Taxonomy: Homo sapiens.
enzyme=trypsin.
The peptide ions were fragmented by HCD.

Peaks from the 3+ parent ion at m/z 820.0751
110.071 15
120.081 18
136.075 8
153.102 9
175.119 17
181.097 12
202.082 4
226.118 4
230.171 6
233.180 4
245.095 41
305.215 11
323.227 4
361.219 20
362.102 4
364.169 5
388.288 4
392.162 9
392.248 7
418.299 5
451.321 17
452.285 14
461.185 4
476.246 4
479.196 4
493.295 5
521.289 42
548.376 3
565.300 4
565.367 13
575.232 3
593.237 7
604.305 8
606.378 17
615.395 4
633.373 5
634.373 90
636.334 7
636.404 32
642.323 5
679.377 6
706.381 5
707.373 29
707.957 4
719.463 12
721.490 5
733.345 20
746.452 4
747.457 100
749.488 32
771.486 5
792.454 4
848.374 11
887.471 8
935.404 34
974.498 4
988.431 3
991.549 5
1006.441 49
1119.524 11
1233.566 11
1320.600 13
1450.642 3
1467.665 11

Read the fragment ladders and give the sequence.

Precursor m/z 820.0751 at 3+ works out to 2457.203 Da neutral mass.

The y series goes from the C-terminus, and its starting value is water plus a proton (19.018):
y1 175.119: +156.101 = R
y3 361.219: +186.100 = possibly S + V (order not shown)
y4 476.246: +115.027 = D
y5 604.305: +128.059 = Q
y6 733.345: +129.040 = E
y7 848.374: +115.029 = D
y8 935.404: +87.030 = S
y9 1006.441: +71.037 = A
y10 1119.524: +113.083 = L/I
y11 1233.566: +114.042 = N
y12 1320.600: +87.034 = S
y13 1467.665: +147.065 = F
What is left from the last y ion to MH+: 990.55 = a stretch of undetermined residues

b ladder, starting at 1.007 for a proton, read from the N-terminus:
b1 392.248: +391.241 = S with the terminal +304.21
b2 521.289: +129.041 = E
b3 634.373: +113.084 = L/I
b4 747.457: +113.084 = L/I
b6 991.549: +244.092 = possibly M(+15.99) + P (order not shown)

The steps fix (tmtpro)-SELL[244.092]FSNLASDEQD[186.100]R, where a mass stands for residues that they leave open. Each L may be isoleucine.

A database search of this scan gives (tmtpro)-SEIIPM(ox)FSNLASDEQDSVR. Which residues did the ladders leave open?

The gap of 244.092 is PM(ox), calculated 244.088.
The gap of 186.100 is SV, calculated 186.100.
The whole peptide comes to 2457.202 Da, against 2457.203 measured.

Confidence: near certain
Ions assigned:
- 175.119: y1
- 361.219: y3
- 476.246: y4
- 604.305: y5
- 733.345: y6
- 848.374: y7
- 935.404: y8
- 1006.441: y9
- 1119.524: y10
- 1233.566: y11
- 1320.600: y12
- 1467.665: y13
- 392.248: b1
- 521.289: b2
- 634.373: b3
- 747.457: b4
- 991.549: b6
- 988.431: y9-H2O
- 1450.642: y13-NH3
- 493.295: a2
- 606.378: a3
- 719.463: a4
- 202.082: internal SN
- 245.095: internal PM(ox)
- 392.162: internal PM(ox)F
- 479.196: internal PM(ox)FS
- 593.237: internal PM(ox)FSN
- 120.081: imm F
- 305.215: intact tag